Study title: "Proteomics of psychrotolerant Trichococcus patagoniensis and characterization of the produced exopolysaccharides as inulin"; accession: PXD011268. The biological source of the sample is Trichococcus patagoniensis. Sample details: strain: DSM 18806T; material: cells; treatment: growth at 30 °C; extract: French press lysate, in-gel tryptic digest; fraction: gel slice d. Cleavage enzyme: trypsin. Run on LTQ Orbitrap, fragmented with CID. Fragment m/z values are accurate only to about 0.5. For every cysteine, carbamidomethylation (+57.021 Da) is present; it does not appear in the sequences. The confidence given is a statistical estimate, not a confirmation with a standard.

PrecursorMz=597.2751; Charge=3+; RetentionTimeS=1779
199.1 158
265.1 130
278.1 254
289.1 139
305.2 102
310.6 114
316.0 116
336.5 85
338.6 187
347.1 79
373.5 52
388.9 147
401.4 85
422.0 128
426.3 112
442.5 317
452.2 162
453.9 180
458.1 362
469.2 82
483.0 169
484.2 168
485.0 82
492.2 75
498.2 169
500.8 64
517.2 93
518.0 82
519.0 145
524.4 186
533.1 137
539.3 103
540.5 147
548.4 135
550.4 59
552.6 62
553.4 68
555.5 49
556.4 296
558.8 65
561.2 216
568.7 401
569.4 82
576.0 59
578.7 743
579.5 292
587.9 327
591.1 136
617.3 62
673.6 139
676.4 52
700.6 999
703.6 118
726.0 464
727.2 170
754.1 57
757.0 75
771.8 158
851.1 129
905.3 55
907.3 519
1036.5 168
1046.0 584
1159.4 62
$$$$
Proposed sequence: AYM(ox)QEDEYLQLTNR, possible, 55%
Peak labels: b11++ = 700.6, y7 = 907.3, b7++ = 442.5, y8 = 1036.5, y8++ = 519.0, y2 = 289.1, y5++ = 316.0, b4-H2O = 492.2, b9 = 1159.4, y9++ = 576.0, b6 = 754.1